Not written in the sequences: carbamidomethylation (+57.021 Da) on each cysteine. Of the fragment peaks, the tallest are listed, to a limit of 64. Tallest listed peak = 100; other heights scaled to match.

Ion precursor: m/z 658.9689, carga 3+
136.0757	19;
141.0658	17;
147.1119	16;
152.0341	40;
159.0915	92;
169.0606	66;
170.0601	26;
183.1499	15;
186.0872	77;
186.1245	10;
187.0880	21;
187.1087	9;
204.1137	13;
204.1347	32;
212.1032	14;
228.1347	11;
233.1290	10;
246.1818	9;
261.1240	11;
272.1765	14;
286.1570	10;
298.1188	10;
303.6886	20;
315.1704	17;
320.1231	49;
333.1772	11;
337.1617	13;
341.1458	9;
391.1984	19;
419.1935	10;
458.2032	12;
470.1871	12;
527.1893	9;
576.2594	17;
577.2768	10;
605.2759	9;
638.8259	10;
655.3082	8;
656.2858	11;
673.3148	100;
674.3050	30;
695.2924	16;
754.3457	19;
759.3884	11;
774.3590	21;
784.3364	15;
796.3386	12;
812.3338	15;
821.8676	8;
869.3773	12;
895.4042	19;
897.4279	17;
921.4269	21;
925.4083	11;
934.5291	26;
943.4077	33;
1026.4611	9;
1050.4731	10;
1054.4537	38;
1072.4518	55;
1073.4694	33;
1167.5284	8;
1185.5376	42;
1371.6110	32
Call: GQFGDVWIEFTPNEEGK and a sodium ion in place of a proton (+21.982 Da), position not fixed by the fragments
How sure: high
Other possibilities: -
Species: Streptococcus mutans
Fragment annotation: 147.11 (y1), 159.09 (imm. W), 169.06 (b2-NH3), 186.09 (b2), 186.12 (y2-H2O), 187.09 (b2 iso1), 187.11 (y2-NH3), 204.13 (y2), 212.10 (int(PN)), 315.17 (y3-H2O), 320.12 (int(FGD)), 333.18 (y3), 337.16 (y6²⁺), 341.15 (int(PNE)), 419.19 (int(FGDV)), 458.20 (int(GDVW)), 470.19 (int(PNEE)), 576.26 (y5), 655.31 (y6-H2O), 656.29 (y6-NH3), 673.31 (y6), 774.36 (y7), 821.87 (y14²⁺), 895.40 (y15²⁺), 921.43 (y8), 1026.46 (a9), 1054.45 (b9), 1072.45 (y9), 1167.53 (y10-H2O), 1185.54 (y10), 1371.61 (y11)

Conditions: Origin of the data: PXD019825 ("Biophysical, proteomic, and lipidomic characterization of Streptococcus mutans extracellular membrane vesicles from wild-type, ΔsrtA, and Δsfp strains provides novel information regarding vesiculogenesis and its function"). Biological source: Streptococcus mutans serotype C. The sample: material: cytoplasmic membrane; medium: Terleckyj defined medium; genotype: wild type. The peptides come from proteins digested with trypsin. For these measurements the instrument was Q Exactive HF.